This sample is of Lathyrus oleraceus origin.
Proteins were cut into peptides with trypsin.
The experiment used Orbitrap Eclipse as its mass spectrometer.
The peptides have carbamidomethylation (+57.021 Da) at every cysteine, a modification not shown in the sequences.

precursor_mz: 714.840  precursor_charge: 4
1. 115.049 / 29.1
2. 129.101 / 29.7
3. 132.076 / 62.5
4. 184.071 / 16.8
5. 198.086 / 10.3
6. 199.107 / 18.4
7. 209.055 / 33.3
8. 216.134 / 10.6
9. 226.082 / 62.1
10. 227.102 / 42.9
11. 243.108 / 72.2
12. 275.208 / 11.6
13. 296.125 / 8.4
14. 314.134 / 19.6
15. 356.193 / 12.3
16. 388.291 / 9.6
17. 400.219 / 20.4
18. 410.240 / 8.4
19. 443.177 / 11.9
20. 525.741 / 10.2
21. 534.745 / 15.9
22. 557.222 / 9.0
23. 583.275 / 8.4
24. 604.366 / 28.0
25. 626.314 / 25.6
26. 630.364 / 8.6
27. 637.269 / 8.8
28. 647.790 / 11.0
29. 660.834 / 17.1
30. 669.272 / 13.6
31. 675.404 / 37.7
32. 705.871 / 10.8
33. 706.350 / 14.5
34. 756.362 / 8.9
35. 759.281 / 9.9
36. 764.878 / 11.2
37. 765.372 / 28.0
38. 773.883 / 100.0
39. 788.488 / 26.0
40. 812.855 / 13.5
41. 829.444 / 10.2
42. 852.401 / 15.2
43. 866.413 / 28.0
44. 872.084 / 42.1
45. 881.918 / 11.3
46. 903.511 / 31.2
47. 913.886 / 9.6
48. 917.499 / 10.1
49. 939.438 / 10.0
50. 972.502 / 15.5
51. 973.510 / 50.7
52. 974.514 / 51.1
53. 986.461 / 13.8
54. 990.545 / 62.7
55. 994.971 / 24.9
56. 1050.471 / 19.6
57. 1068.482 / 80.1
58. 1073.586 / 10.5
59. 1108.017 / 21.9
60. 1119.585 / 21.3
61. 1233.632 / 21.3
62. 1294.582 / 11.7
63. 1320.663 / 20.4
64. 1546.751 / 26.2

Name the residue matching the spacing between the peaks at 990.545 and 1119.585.
The difference is 129.040, which corresponds to glutamate (E), residue mass 129.043.

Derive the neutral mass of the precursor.
Evaluating 4 × (m/z − 1.00728) gives 2855.331 Da.

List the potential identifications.
#1 NQPSSKPEPESEPESNESDLASELKK - 0.99

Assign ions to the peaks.
275.208 y2+, 388.291 y3+, 604.366 y5+, 675.404 y6+, 788.488 y7+, 903.511 y8+, 990.545 y9+, 1119.585 y10+, 1233.632 y11+, 1320.663 y12+, 660.834 y12++, 1546.751 y14+, 773.883 y14++, 881.918 y16++, 994.971 y18++, 1108.017 y20++, 872.084 y24+++, 243.108 b2+, 129.101 y1-H2O+, 973.510 y9-NH3+, 764.878 y14-H2O++, 765.372 y14-NH3++, 986.461 y18-NH3++, 226.082 b2-NH3+, 199.107 int(PE-CO), 216.134 int(SK), 227.102 int(PE), 296.125 int(PES-H2O), 314.134 int(PES), 400.219 int(PSSK), 443.177 int(EPES), 557.222 int(PESNE), 626.314 int(PSSKPE), 669.272 int(PEPESE), 974.514 y9-NH3+ 13C

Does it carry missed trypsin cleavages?
1 skipped, after K25.